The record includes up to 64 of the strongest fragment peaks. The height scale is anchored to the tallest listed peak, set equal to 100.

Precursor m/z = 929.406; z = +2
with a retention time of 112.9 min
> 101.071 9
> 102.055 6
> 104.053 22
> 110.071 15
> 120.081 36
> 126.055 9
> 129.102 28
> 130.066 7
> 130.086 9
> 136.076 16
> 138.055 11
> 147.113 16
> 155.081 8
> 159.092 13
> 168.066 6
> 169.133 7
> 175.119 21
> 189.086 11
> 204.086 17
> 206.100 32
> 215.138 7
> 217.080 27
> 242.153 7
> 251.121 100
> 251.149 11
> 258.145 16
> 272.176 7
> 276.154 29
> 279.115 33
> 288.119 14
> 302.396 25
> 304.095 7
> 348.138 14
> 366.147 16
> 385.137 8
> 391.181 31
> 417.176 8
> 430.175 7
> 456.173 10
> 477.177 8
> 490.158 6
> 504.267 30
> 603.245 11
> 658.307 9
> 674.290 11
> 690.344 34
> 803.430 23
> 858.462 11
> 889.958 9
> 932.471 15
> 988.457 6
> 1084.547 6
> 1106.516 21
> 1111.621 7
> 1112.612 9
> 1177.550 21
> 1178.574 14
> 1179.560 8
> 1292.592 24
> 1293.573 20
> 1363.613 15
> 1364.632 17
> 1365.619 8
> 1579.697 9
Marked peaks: y1 +K (147.11), y2 +E (276.15), y3 +D (391.18), y4 +I (504.27), y5 +W (690.34), y6 +L (803.43), y7 +E (932.47), y8 +C[+71.0371] (1106.52), y9 +A (1177.55), y10 +D (1292.59), y11 +A (1363.61), y13 +SE (1579.70), b2 +MF (279.12), b3 +S (366.15), y1-H2O (129.10), y1-NH3 (130.09), y2-H2O (258.15), b3-H2O (348.14), b4-H2O (477.18), a2 (251.12), internal-SE-CO (189.09), internal-SE (217.08), internal-SEA (288.12), internal-C[+71.0371]E (304.10), internal-C[+71.0371]EL (417.18), internal-DAC[+71.0371]E (490.16), imm. E (102.06), imm. M (104.05), imm. F (120.08), imm. W (159.09), y11 isotope (1364.63), y11 2nd isotope (1365.62)
Candidates:
1. MFSEADAC[+71.0371]ELWIDEK (prob. 90%)
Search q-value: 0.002
Neutral mass: 1856.797 Da
Residues whose order the peaks leave open: M1-F2

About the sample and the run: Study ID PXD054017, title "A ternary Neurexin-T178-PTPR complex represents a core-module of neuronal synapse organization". Organisms in this study: Mus musculus and Rattus norvegicus. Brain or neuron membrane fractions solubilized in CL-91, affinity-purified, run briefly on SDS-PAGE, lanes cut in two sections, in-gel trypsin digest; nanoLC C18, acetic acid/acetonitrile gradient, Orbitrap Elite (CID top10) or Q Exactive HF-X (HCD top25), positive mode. Recorded for this sample: material: brain membrane fraction; treatment: none (input membranes); method: Q Exactive HF-X, HCD top25. The protease used was trypsin. These are HCD spectra.